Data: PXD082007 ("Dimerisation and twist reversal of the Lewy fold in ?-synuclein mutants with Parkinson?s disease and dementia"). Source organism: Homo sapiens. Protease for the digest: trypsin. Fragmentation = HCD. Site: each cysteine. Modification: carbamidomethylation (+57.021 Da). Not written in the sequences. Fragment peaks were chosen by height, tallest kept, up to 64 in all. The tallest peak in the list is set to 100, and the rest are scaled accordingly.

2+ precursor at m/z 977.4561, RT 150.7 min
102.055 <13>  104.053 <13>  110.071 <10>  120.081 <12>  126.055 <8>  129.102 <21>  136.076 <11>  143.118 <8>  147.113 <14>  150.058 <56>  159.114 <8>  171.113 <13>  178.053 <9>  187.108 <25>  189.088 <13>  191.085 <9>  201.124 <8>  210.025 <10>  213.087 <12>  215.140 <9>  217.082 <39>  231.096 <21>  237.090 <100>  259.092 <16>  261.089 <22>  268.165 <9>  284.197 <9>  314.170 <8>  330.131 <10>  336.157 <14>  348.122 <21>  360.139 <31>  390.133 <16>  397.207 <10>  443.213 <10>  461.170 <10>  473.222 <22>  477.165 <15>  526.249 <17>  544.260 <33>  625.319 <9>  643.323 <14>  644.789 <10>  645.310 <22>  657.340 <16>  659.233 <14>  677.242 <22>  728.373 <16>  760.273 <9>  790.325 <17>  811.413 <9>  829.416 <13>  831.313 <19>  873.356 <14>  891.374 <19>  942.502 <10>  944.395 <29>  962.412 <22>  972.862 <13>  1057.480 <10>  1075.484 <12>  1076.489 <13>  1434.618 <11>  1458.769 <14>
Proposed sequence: SEMEEALTAITEELAVSM
Match probability: 99%
Mods: none; Explained intensity: 67%; Cleavages seen: 12 of 17; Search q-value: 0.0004; From protein: Neurofilament medium polypeptide (NEFM, P07197); Species: Homo sapiens; Neutral mass: 1952.898 Da
Assignments:
102.055 <13>[E immonium]  104.053 <13>[M immonium]  110.071 <10>[unknown]  120.081 <12>[unknown]  126.055 <8>[unknown]  129.102 <21>[unknown]  136.076 <11>[unknown]  143.118 <8>[int AV-CO]  147.113 <14>[unknown]  150.058 <56>[y1]  159.114 <8>[int VS-CO]  171.113 <13>[int AV]  178.053 <9>[unknown]  187.108 <25>[int VS]  189.088 <13>[a2]  191.085 <9>[unknown]  201.124 <8>[unknown]  210.025 <10>[unknown]  213.087 <12>[int TE-H2O]  215.140 <9>[int LT]  217.082 <39>[b2]  231.096 <21>[int TE]  237.090 <100>[y2]  259.092 <16>[int EE]  261.089 <22>[int EM]  268.165 <9>[unknown]  284.197 <9>[int LAV]  314.170 <8>[int EAL]  330.131 <10>[int EEA]  336.157 <14>[y3]  348.122 <21>[b3]  360.139 <31>[int TEE]  390.133 <16>[int EME]  397.207 <10>[unknown]  443.213 <10>[int EEAL]  461.170 <10>[int MEEA]  473.222 <22>[int ITEE]  477.165 <15>[b4]  526.249 <17>[unknown]  544.260 <33>[unknown]  625.319 <9>[unknown]  643.323 <14>[unknown]  644.789 <10>[unknown]  645.310 <22>[unknown]  657.340 <16>[unknown]  659.233 <14>[b6-H2O]  677.242 <22>[b6]  728.373 <16>[unknown]  760.273 <9>[unknown]  790.325 <17>[b7]  811.413 <9>[unknown]  829.416 <13>[unknown]  831.313 <19>[unknown]  873.356 <14>[b8-H2O]  891.374 <19>[b8]  942.502 <10>[unknown]  944.395 <29>[b9-H2O]  962.412 <22>[b9]  972.862 <13>[unknown]  1057.480 <10>[b10-H2O]  1075.484 <12>[b10]  1076.489 <13>[b10 isotope]  1434.618 <11>[b13]  1458.769 <14>[unknown]